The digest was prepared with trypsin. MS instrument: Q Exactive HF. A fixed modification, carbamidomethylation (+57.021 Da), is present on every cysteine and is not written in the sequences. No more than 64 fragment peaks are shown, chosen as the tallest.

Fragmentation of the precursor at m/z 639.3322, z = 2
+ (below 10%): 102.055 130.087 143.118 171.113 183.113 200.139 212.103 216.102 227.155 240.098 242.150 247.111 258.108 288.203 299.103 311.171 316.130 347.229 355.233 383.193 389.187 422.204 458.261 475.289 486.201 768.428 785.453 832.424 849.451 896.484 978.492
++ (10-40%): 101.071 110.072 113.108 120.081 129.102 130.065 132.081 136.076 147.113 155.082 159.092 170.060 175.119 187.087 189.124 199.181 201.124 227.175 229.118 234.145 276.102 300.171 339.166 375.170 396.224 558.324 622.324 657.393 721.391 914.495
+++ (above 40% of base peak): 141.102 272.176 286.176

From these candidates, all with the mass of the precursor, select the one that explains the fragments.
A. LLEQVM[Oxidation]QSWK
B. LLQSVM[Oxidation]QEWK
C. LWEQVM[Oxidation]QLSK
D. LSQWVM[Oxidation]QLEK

C, which is LWEQVM[Oxidation]QLSK.

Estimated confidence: 0.99
Peak assignments: 101.071 [imm. Q]; 102.055 [imm. E]; 129.102 [y1-H2O]; 130.087 [y1-NH3]; 147.113 [y1]; 159.092 [imm. W]; 234.145 [y2]; 272.176 [a2]; 300.171 [b2]; 347.229 [y3]; 375.170 [QVM[Oxidation] internal]; 389.187 [M[Oxidation]QL internal]; 458.261 [y4-NH3]; 475.289 [y4]; 558.324 [y5-CH4SO]; 622.324 [y5]; 657.393 [y6-CH4SO]; 721.391 [y6]; 785.453 [y7-CH4SO]; 832.424 [y7-NH3]; 849.451 [y7]; 914.495 [y8-CH4SO]; 978.492 [y8]